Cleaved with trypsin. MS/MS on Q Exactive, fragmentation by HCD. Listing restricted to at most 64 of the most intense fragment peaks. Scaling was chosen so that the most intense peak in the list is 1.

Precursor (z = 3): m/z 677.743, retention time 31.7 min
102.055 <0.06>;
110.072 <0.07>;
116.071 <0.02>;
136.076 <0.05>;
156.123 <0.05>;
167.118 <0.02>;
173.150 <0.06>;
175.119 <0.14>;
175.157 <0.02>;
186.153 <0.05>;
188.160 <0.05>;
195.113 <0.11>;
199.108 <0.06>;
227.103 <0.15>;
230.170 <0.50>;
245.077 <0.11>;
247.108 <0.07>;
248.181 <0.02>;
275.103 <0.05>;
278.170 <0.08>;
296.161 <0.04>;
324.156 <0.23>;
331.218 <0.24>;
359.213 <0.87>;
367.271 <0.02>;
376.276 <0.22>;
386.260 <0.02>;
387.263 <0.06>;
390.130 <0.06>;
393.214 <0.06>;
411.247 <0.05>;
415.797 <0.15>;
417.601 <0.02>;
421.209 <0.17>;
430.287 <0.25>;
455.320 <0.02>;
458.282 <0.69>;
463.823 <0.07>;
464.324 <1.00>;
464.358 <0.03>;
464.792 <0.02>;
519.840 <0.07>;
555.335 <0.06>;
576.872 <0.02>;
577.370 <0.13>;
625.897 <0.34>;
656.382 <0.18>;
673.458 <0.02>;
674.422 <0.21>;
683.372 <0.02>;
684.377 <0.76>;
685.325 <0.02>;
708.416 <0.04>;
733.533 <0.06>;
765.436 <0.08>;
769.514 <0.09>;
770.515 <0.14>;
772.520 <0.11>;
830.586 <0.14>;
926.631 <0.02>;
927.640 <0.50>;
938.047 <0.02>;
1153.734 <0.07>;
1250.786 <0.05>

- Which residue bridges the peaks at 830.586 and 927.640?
  With a residue mass of 97.053, proline (P) matches the gap of 97.054.

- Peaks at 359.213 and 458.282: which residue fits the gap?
  Subtraction gives 99.069, which matches the residue mass of valine (V) (99.068).

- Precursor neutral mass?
  2030.207 Da. Working: subtract the proton mass 1.00728 from the m/z, then multiply by 3.

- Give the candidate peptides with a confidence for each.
  (tmt)-EVPEPPPEPPK(tmt)K(tmt)
Probability: 99%

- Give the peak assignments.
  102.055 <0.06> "Imm-E";
110.072 <0.07> "none";
116.071 <0.02> "none";
136.076 <0.05> "none";
156.123 <0.05> "none";
167.118 <0.02> "internal PP-CO";
173.150 <0.06> "none";
175.119 <0.14> "none";
175.157 <0.02> "none";
186.153 <0.05> "none";
188.160 <0.05> "none";
195.113 <0.11> "internal PP";
199.108 <0.06> "internal PE-CO";
227.103 <0.15> "internal PE";
230.170 <0.50> "intact tag";
245.077 <0.11> "none";
247.108 <0.07> "none";
248.181 <0.02> "none";
275.103 <0.05> "none";
278.170 <0.08> "none";
296.161 <0.04> "none";
324.156 <0.23> "internal PEP";
331.218 <0.24> "a1";
359.213 <0.87> "b1";
367.271 <0.02> "y2²⁺";
376.276 <0.22> "y1";
386.260 <0.02> "none";
387.263 <0.06> "none";
390.130 <0.06> "none";
393.214 <0.06> "none";
411.247 <0.05> "none";
415.797 <0.15> "y3²⁺";
417.601 <0.02> "none";
421.209 <0.17> "internal PEPP";
430.287 <0.25> "a2";
455.320 <0.02> "internal PK(tmt)";
458.282 <0.69> "b2";
463.823 <0.07> "none";
464.324 <1.00> "y4²⁺";
464.358 <0.03> "none";
464.792 <0.02> "none";
519.840 <0.07> "y5-H2O²⁺";
555.335 <0.06> "b3";
576.872 <0.02> "none";
577.370 <0.13> "y6²⁺";
625.897 <0.34> "y7²⁺";
656.382 <0.18> "a4";
673.458 <0.02> "none";
674.422 <0.21> "y8²⁺";
683.372 <0.02> "none";
684.377 <0.76> "b4";
685.325 <0.02> "none";
708.416 <0.04> "none";
733.533 <0.06> "y2";
765.436 <0.08> "none";
769.514 <0.09> "none";
770.515 <0.14> "none";
772.520 <0.11> "none";
830.586 <0.14> "y3";
926.631 <0.02> "none";
927.640 <0.50> "y4";
938.047 <0.02> "none";
1153.734 <0.07> "y6";
1250.786 <0.05> "y7"

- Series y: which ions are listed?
  y1, y2, y3, y4, y6, y7 and y8.

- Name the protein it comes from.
  Ryanodine receptor 1 (Ryr1, E9PZQ0), residues 4507 to 4518.

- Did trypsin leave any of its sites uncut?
  Yes; the enzyme missed 1, after K11.